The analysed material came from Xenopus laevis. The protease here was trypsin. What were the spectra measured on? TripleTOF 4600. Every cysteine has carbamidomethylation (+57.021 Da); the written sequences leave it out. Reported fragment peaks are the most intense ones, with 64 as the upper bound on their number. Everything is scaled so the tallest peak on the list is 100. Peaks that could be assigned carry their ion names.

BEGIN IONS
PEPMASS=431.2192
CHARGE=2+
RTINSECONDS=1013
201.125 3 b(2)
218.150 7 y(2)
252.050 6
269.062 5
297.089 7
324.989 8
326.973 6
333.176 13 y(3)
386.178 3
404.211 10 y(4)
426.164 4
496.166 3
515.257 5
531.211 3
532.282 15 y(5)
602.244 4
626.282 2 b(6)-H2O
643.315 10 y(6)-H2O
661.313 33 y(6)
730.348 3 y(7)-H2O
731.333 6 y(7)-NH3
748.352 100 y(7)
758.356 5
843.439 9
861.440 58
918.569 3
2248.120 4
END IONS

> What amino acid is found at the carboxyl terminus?
K, that is, lysine.

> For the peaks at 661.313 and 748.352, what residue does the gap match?
Subtraction gives 87.039, which matches the residue mass of serine (S) (87.032).

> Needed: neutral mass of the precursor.
860.424 Da = 2 × (m/z − 1.00728).

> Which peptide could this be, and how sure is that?
ISEQADAK
Confidence in the match: very high, 99%

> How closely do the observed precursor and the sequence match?
Compared with the calculated m/z (431.2193), the error amounts to -0.1 ppm.

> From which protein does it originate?
ATP synthase F(1) complex subunit alpha, mitochondrial (atp5f1a, P08428), residues 524 to 531 (not unique: other genes encoding it, 3).

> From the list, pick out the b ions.
b2.

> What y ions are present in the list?
y2, y3, y4, y5, y6 and y7.